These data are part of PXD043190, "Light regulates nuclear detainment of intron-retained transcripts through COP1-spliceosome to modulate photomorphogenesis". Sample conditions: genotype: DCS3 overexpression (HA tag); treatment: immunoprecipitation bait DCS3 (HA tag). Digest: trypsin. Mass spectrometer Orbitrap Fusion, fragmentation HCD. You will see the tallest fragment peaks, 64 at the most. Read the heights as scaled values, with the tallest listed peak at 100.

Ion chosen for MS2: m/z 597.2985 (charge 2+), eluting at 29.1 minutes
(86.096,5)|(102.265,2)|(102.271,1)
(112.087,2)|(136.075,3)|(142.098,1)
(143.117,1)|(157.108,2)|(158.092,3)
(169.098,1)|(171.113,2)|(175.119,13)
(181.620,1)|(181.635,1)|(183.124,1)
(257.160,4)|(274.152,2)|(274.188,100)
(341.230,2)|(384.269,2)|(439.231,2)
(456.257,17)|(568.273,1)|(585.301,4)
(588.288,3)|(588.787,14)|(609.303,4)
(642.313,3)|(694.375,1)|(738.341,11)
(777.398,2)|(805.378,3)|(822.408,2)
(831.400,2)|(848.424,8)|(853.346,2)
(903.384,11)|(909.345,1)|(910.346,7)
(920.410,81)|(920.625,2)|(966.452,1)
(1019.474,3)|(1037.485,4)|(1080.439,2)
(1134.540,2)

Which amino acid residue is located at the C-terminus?
Arginine, i.e. R.

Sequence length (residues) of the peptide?
10 amino acid residues.

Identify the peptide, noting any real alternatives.
RALDEGYDVR (prob. 99%)

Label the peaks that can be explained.
86.096: L/I immonium; 112.087: R-NH3 immonium; 136.075: Y immonium; 157.108: y1-H2O; 158.092: y1-NH3; 175.119: y1; 257.160: y2-NH3; 274.188: y2; 341.230: b3; 439.231: b4-NH3; 456.257: b4; 568.273: b5-NH3; 585.301: b5; 588.288: parent-H2O^2; 588.787: parent-NH3^2; 609.303: y5; 642.313: b6; 738.341: y6; 805.378: b7; 903.384: b8-NH3; 920.410: b8; 966.452: y8; 1019.474: b9; 1037.485: y9

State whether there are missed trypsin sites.
Yes, 1; the enzyme did not cut after R1.

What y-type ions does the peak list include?
y1, y2, y5, y6, y8 and y9.